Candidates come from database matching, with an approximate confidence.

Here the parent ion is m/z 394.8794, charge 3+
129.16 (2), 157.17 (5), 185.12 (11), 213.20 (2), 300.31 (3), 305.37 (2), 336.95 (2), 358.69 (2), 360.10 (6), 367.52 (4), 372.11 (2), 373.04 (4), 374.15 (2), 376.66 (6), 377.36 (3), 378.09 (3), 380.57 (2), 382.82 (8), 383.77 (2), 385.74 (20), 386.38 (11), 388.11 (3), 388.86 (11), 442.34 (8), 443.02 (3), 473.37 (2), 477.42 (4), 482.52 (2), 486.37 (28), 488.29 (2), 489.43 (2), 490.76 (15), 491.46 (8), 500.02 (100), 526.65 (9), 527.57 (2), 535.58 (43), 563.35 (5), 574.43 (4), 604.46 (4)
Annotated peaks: [(360.10, "y3"), (473.37, "y4"), (574.43, "y5"), (442.34, "y8++"), (500.02, "y9++"), (535.58, "y10++"), (185.12, "b2"), (300.31, "b3"), (305.37, "b6++"), (382.82, "y7-H2O++"), (490.76, "y9-H2O++"), (526.65, "y10-H2O++ or y10-NH3++"), (388.86, "p-H2O+++")]
Sequence: LADTHATIANR, 0.95
Elemental formula: C49H83N17O17 | Theoretical neutral mass: 1181.6153 Da | Precursor mass error: +0.9 ppm | Explained intensity: 63% | Bond coverage: 6 of 10 | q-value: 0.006 | Measured neutral mass: 1181.616 Da | Residues the ladder does not order: T4-A6, A9-R11

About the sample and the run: Species in the dataset: Bathymodiolus thermophilus and Bathymodiolus azoricus. The sample: material: gill tissue. Digestion: trypsin. The fragment scans are low resolution (about ±0.5 m/z).